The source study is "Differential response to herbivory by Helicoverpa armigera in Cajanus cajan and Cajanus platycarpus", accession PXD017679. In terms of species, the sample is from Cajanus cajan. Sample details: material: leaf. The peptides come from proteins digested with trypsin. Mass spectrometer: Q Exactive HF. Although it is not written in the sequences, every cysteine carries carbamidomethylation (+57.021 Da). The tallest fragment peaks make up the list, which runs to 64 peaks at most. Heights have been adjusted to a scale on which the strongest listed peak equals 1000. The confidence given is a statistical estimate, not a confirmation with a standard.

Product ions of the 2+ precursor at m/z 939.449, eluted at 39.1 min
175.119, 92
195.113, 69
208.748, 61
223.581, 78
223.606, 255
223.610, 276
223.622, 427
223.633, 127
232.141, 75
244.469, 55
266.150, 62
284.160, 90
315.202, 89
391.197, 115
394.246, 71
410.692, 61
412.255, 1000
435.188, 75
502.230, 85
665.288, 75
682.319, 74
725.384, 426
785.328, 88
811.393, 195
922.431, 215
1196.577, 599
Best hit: FKDYQPSASEPSEPPAK (probable)
Intensity explained: 53%
Cleavages seen: 5 of 16
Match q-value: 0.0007
From protein: Acetyltransferase component of pyruvate dehydrogenase complex (KK1_018225, A0A151T9E3)
Ions assigned:
int(PP) 195.113
int(PPA) 266.150
y3 315.202
b3 391.197
y4-H2O 394.246
y4 412.255
b5-NH3 665.288
b5 682.319
y7 725.384
y12 1196.577